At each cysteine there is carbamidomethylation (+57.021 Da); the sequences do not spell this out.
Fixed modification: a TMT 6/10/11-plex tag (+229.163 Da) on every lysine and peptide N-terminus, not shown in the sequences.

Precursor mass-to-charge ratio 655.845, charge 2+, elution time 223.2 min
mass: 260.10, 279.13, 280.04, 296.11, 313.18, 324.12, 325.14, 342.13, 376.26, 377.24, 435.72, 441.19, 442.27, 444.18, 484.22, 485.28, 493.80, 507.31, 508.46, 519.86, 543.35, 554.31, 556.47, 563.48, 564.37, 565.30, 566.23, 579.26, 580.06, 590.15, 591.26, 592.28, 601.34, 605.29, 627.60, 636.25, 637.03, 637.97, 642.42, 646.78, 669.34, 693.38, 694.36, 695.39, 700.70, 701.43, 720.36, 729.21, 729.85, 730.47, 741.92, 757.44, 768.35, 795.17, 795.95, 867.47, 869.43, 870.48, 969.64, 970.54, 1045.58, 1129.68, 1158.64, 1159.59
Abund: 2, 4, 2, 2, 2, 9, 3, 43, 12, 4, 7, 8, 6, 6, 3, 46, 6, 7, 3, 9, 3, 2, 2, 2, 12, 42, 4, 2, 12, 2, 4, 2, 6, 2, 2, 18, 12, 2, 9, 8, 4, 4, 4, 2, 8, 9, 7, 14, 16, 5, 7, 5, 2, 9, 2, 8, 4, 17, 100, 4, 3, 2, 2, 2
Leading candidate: DVVVDLVCY
Certainty: very high
Monoisotopic mass: 1309.6791 Da | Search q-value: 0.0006 | Observed mass: 1309.675 Da | Termini: one end was not made by the enzyme
Labelled peaks:
m/z 324.12: y2-H2O
m/z 342.13: y2
m/z 441.19: y3
m/z 444.18: b2
m/z 543.35: b3
m/z 554.31: y4
m/z 642.42: b4
m/z 646.78: parent-H2O++
m/z 669.34: y5
m/z 757.44: b5
m/z 768.35: y6
m/z 867.47: y7
m/z 870.48: b6
m/z 969.64: b7
m/z 970.54: b7 M+1
m/z 1129.68: b8

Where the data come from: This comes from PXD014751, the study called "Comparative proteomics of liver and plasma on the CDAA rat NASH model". Sample species: Rattus norvegicus. Recorded for this sample: strain: Han Wistar (RjHan:WI); time: 12 weeks on diet; diet: CDAA and CSAA animals mixed in one TMT plex. The protein sample was treated with trypsin for digestion. Which instrument and fragmentation? Orbitrap Fusion Lumos and CID. MS2 resolution: low (0.5 m/z tolerance).